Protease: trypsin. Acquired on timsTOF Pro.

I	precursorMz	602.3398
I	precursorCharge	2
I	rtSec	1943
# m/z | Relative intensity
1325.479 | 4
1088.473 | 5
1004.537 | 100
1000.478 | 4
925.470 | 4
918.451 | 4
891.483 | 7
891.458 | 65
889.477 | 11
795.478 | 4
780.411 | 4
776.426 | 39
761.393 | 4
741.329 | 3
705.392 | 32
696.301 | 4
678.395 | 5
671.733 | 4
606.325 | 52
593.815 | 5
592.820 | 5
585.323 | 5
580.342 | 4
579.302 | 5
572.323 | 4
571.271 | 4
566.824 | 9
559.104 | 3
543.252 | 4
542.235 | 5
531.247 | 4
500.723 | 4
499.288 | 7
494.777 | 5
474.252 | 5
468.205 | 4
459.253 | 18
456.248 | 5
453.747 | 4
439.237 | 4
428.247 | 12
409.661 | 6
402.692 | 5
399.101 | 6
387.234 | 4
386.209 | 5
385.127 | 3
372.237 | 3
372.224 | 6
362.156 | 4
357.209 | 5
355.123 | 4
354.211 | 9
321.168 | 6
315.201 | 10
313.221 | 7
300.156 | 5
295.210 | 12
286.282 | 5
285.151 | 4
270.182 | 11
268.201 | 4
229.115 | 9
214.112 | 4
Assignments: 315.201 -> y(3)+ | 372.224 -> y(4)+ | 459.253 -> y(5)+ | 606.325 -> y(6)+ | 705.392 -> y(7)+ | 776.426 -> y(8)+ | 891.458 -> y(9)+ | 1004.537 -> y(10)+ | 566.824 -> y(11)++ | 313.221 -> b(3)+ | 428.247 -> b(4)+ | 499.288 -> b(5)+ | 889.477 -> b(9)+ | 354.211 -> y(4)-H2O+ | 295.210 -> b(3)-H2O+ | 580.342 -> b(6)-H2O+ | 300.156 -> internal LDA
Likeliest peptide: AKLDAVFSGPAK 99%
Modified residues: none; Molecular formula: C55H90N14O16; Explained intensity: 65%